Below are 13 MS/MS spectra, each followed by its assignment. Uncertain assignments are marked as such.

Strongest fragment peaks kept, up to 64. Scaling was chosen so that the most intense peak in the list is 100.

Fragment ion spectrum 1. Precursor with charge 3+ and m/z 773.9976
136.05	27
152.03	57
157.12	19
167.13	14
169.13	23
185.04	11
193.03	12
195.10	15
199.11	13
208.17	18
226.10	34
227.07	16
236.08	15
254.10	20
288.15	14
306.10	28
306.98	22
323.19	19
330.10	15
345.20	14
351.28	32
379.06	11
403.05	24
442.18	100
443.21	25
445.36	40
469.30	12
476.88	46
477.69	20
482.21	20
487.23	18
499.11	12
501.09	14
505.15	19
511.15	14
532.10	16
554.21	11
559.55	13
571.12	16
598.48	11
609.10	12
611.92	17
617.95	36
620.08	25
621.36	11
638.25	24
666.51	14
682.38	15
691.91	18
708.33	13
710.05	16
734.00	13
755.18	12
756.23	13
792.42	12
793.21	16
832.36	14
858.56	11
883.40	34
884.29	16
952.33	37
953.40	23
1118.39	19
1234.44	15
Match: SS(+79.97)PPATDPGPVPSS(+79.97)PSQEPPTK (possible, 55%); else S(+79.97)SPPATDPGPVPSS(+79.97)PSQEPPTK (unlikely, 20%); else SS(+79.97)PPATDPGPVPSSPS(+79.97)QEPPTK (unlikely, 5%); else SSPPAT(+79.97)DPGPVPSS(+79.97)PSQEPPTK (unlikely, 5%)
Protein: UBX domain-containing protein 1 (Ubxn1, Q922Y1)
Observed mass: 2318.971 Da
Peak annotations for the leading candidate:
b2-H3PO4	157.12
b3-H3PO4	254.10
y3	345.20
b4-H3PO4	351.28
y4	442.18
y4 iso1	443.21
y9-H3PO4^2+	476.88
y5-NH3	554.21
y5	571.12
y11^2+	617.95
b6	621.36
b7-H3PO4	638.25
y6-NH3	682.38
b9-H3PO4	792.42
y15^2+	793.21
y8	883.40
y8 iso1	884.29
y9-H3PO4	952.33
y9-H3PO4 iso1	953.40
y11	1234.44

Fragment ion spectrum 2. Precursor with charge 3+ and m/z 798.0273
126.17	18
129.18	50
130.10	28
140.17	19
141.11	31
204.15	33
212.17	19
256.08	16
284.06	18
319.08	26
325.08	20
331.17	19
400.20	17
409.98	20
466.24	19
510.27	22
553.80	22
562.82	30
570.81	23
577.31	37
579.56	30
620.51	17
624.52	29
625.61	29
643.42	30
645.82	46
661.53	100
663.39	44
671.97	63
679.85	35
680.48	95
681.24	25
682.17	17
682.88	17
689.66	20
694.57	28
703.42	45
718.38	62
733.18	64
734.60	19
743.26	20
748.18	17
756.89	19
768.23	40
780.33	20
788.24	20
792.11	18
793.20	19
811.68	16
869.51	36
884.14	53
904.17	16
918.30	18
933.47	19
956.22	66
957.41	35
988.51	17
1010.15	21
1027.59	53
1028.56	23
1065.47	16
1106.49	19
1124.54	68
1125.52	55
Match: unassigned
Observed mass: 2391.060 Da

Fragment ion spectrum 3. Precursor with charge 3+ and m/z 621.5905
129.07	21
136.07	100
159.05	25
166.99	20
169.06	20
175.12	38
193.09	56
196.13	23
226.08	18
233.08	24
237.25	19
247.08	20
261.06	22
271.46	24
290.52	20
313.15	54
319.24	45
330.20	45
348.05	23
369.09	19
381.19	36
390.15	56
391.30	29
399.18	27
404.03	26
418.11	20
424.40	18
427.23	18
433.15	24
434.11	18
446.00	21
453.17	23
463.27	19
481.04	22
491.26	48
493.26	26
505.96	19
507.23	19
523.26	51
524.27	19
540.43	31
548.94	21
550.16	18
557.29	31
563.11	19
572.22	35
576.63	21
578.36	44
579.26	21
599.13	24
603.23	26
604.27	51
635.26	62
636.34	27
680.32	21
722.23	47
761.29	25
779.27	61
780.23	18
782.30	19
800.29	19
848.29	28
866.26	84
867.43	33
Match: no reliable match
Observed mass: 1861.750 Da

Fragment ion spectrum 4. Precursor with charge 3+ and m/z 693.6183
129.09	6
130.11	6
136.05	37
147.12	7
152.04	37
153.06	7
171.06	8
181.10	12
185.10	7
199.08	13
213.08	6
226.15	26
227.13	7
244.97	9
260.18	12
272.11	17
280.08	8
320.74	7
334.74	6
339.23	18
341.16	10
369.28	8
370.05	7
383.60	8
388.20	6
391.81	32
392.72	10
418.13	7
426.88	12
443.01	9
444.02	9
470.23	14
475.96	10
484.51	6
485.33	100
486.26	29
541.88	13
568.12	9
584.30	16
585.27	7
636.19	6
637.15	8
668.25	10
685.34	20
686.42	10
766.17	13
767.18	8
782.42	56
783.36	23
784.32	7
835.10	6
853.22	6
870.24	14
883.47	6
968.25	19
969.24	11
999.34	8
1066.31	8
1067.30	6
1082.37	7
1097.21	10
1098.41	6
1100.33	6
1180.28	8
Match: no peptide assigned
Observed mass: 2077.833 Da

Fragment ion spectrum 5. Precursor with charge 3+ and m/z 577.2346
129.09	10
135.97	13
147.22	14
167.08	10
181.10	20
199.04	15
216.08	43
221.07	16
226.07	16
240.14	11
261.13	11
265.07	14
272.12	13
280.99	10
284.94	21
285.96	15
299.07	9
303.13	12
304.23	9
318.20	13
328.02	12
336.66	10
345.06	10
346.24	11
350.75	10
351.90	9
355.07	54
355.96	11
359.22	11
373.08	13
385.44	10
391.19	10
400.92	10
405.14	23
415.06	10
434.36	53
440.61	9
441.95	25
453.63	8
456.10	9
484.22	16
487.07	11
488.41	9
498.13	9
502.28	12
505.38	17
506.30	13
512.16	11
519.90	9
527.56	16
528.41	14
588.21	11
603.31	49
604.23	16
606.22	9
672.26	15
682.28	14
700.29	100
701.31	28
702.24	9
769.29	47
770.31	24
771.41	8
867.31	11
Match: SQSSDTEQPS(+79.97)PTSGGGK (confident, 99%)
Modified residues: phosphorylation on S10
Protein: Eukaryotic translation initiation factor 4B (Eif4b, Q8BGD9)
Observed mass: 1728.682 Da
Peak annotations:
y1-H2O	129.09
y1	147.22
b2-NH3	199.04
b2	216.08
y3	261.13
b3	303.13
y4	318.20
y5	405.14
y9^2+	434.36
y10^2+	498.13
y6	506.30
b6-H2O	588.21
y7	603.31
y7 iso1	604.23
b6	606.22
y9	867.31

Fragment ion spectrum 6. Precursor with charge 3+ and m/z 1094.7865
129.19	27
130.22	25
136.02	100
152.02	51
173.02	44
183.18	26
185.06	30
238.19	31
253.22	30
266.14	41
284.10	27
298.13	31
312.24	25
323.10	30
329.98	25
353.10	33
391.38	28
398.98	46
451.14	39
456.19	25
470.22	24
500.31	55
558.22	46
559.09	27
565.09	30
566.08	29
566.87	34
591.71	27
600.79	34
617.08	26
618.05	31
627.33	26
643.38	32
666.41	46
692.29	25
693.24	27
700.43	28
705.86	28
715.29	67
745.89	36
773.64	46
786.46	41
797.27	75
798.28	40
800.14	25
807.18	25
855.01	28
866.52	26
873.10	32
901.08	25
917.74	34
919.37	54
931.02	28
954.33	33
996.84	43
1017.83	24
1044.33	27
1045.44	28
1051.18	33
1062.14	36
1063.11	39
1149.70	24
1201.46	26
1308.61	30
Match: not identified
Observed mass: 3281.338 Da

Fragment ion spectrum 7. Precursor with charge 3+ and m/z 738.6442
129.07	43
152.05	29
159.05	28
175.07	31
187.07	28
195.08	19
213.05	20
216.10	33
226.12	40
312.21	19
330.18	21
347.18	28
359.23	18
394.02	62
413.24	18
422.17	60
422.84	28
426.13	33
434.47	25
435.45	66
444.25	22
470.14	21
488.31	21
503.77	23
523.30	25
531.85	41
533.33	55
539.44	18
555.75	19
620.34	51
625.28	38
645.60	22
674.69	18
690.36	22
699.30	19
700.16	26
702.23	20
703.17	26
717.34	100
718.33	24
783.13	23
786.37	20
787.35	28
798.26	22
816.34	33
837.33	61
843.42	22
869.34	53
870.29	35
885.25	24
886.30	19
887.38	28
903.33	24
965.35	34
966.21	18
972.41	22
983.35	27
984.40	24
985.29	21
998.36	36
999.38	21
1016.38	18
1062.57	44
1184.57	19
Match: SKS(+79.97)DSDTLSVETS(+79.97)PSSVATR (possible, 40%); else SKSDS(+79.97)DTLSVETS(+79.97)PSSVATR (unlikely, 35%); else SKSDSDT(+79.97)LSVETS(+79.97)PSSVATR (unlikely, 5%); else S(+79.97)KSDSDTLSVETS(+79.97)PSSVATR (unlikely, 5%)
Protein: DNA (cytosine-5)-methyltransferase 1 (Dnmt1, P13864)
Observed mass: 2212.911 Da
Peak annotations for the leading candidate:
y1	175.07
b2	216.10
y3-NH3	330.18
y3	347.18
y7^2+	359.23
y9-H3PO4^2+	444.25
a4	470.14
y5	533.33
y6	620.34
b6	700.16
b7-H3PO4	703.17
y7	717.34
y7 iso1	718.33
y8-H3PO4	786.37
b14^2+	798.26
b8-H3PO4	816.34
b16^2+ or b17-H3PO4^2+	885.25
y9-H3PO4	887.38
b9-H3PO4	903.33
b9-H2O	983.35

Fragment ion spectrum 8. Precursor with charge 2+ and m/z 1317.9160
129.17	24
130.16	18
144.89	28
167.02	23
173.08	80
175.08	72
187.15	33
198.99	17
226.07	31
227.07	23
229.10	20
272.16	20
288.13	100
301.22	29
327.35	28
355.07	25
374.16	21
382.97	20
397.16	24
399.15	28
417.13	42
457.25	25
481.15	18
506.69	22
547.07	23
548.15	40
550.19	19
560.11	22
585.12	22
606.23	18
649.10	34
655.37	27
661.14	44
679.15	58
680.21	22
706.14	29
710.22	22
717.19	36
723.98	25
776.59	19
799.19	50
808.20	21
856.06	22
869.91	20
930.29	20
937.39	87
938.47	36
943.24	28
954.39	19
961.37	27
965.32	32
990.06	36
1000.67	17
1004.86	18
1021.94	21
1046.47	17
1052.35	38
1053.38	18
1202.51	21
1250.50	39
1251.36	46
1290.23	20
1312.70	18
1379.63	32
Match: unassigned
Observed mass: 2633.817 Da

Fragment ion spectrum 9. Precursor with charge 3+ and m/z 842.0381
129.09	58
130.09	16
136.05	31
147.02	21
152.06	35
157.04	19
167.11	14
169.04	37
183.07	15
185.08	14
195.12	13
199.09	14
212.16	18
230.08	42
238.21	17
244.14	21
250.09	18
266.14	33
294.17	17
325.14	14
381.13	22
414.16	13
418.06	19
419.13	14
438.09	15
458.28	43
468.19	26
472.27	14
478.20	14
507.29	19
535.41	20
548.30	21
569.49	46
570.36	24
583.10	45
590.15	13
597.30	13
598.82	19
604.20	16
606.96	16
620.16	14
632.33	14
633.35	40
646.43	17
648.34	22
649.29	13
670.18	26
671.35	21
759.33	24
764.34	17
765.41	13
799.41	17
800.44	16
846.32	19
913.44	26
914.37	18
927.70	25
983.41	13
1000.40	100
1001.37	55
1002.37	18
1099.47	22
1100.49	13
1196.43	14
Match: unassigned
Observed mass: 2523.092 Da

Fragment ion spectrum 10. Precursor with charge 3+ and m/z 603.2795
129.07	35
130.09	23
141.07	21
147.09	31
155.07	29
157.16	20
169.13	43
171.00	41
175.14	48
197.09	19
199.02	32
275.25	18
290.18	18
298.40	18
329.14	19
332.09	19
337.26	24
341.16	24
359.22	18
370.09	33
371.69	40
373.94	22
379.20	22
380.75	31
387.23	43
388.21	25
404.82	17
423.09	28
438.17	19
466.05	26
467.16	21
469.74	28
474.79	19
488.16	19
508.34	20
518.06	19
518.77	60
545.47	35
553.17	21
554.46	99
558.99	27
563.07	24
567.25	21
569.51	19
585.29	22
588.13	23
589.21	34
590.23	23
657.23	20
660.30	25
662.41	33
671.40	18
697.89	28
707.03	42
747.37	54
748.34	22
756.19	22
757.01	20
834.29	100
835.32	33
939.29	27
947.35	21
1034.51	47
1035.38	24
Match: TPVAS(+79.97)THSISSATTPDR (likely, 70%); else TPVAST(+79.97)HSISSATTPDR (unlikely, 20%); else TPVASTHS(+79.97)ISSATTPDR (unlikely, 5%)
Protein: MAP/microtubule affinity-regulating kinase 3 (Mark3, Q03141)
Observed mass: 1806.817 Da
Peak annotations for the leading candidate:
a2	171.00
y1	175.14
b2	199.02
y2	290.18
y3	387.23
b5-H3PO4	438.17
y4	488.16
y5	589.21
y6	660.30
b14-H3PO4^2+	662.41
y13-H3PO4^2+	671.40
y14-H3PO4^2+	707.03
y7	747.37
y7 iso1	748.34
y8	834.29
y8 iso1	835.32
y9	947.35
y10	1034.51
y10 iso1	1035.38

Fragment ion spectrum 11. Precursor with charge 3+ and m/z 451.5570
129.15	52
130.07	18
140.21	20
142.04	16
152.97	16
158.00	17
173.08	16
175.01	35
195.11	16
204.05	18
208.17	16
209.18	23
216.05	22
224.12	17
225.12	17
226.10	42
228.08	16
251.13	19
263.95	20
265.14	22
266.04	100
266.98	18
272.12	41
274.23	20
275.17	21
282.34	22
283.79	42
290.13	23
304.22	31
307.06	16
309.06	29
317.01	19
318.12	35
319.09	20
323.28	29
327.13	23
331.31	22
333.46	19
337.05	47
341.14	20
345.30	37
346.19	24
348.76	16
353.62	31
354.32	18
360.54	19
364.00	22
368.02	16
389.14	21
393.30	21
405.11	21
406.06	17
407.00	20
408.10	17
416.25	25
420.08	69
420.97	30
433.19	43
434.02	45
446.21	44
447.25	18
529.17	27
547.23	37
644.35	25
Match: TNKPST(+79.97)PTTAVR (possible, 50%); else TNKPS(+79.97)TPTTAVR (unlikely, 35%); else T(+79.97)NKPSTPTTAVR (unlikely, 10%)
Protein: Spastin (Spast, Q9QYY8)
Observed mass: 1351.649 Da
Peak annotations for the leading candidate:
y1-NH3	158.00
y1	175.01
b2	216.05
y2 or y5^2+	274.23
b3-NH3 or y3-H2O	327.13
y3	345.30
y4	446.21
y4 iso1	447.25
y5	547.23
y6	644.35

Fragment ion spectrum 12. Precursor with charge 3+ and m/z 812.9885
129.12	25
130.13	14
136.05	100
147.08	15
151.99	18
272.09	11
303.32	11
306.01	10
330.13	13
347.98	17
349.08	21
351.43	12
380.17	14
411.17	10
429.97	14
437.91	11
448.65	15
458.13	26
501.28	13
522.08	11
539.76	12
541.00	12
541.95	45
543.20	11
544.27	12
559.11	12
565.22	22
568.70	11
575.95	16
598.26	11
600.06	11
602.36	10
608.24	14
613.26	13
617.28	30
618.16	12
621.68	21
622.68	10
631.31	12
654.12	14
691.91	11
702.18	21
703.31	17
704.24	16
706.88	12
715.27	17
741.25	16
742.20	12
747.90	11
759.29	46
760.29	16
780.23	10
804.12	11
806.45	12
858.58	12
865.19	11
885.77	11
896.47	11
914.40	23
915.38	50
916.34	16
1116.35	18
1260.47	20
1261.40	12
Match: unassigned
Observed mass: 2435.944 Da

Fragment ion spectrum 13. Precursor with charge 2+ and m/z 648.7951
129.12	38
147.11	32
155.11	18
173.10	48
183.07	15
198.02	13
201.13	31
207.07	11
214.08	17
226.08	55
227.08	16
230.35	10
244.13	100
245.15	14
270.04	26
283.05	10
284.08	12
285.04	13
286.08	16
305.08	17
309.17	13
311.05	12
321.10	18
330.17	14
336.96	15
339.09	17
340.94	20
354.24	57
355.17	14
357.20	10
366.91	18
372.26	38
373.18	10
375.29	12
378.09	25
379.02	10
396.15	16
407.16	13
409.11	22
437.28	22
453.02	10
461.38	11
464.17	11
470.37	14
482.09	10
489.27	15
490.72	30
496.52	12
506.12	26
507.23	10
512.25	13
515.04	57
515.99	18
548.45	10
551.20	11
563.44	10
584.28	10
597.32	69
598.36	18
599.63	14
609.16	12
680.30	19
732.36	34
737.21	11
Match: EASSGST(+79.97)PQKPK (likely, 70%); else EASS(+79.97)GSTPQKPK (unlikely, 10%); else EAS(+79.97)SGSTPQKPK (unlikely, 10%); else EASSGS(+79.97)TPQKPK (unlikely, 5%)
Protein: Treacle protein (Tcof1, O08784)
Observed mass: 1295.576 Da
Peak annotations for the leading candidate:
y1-H2O	129.12
y1	147.11
a2	173.10
b2-H2O	183.07
b2	201.13
y2-H2O	226.08
y2	244.13
b3-H2O	270.04
y3-H2O	354.24
y3-H2O iso1	355.17
b4-H2O	357.20
y3	372.26
y3 iso1	373.18
b4	375.29
y11^2+	584.28
y5	597.32
y5 iso1	598.36

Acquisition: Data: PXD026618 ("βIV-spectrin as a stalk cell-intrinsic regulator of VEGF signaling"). Species of origin: Mus musculus. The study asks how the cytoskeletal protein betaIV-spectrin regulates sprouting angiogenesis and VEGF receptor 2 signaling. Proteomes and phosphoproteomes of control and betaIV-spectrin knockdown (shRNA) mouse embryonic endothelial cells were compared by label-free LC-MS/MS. Which instrument? Orbitrap Fusion Lumos. The fragment scans are low resolution (about ±0.5 m/z).